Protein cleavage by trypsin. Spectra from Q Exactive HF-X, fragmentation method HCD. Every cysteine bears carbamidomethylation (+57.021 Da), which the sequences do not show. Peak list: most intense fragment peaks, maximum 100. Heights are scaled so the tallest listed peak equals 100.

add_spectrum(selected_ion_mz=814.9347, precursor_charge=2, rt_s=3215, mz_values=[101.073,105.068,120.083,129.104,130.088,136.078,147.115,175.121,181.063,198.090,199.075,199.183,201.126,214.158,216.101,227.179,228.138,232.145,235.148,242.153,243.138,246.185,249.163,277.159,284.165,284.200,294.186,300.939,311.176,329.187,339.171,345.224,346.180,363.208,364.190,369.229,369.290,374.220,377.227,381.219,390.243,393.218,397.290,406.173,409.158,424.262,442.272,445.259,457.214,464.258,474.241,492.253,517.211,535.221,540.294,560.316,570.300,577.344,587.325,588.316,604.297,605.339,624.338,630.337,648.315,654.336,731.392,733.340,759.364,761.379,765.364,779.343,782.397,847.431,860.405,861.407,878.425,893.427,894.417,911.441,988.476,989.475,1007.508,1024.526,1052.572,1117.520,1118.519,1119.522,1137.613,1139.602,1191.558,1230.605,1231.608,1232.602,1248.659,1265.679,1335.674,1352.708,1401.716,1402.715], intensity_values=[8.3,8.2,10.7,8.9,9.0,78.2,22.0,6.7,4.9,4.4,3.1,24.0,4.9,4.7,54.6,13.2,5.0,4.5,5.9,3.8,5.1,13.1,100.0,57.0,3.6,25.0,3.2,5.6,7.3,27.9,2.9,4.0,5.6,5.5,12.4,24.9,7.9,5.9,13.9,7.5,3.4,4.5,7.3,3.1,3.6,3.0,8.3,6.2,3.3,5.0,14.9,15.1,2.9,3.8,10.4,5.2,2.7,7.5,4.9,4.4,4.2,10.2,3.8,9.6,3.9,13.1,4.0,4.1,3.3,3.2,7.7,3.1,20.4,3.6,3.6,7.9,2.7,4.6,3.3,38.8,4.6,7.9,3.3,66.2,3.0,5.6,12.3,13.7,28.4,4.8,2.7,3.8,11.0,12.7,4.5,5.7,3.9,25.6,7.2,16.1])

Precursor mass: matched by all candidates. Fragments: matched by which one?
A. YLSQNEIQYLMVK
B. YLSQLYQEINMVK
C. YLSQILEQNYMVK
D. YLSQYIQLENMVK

C
Matched b and y fragment ions: 9 for A, 11 for B, 15 for C and 9 for D.

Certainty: 99%
Assignments:
ion	m/z
y1	147.12
y2	246.19
y3	377.23
y4	540.29
y5	654.34
y6	782.40
y7	911.44
y8	1024.53
y9	1137.61
y10	1265.68
y11	1352.71
b2	277.16
b3	364.19
b4	492.25
b5	605.34
y1-H2O	129.10
y1-NH3	130.09
y6-NH3	765.36
y7-H2O	893.43
y7-NH3	894.42
y8-NH3	1007.51
y10-H2O 2+	624.34
y11-NH3	1335.67
b3-H2O	346.18
b4-H2O	474.24
b5-H2O	587.33
b5-NH3	588.32
a2	249.16
a4	464.26
a5	577.34
internal SQ-H2O	198.09
internal IL-CO	199.18
internal LS	201.13
internal QI-CO	214.16
internal SQ	216.10
internal IL	227.18
internal QI	242.15
internal LE	243.14
internal LSQ-H2O	311.18
internal LSQ	329.19
internal NYM	409.16
internal LSQI	442.27
internal EQNY	535.22
immonium Q	101.07
immonium Y	136.08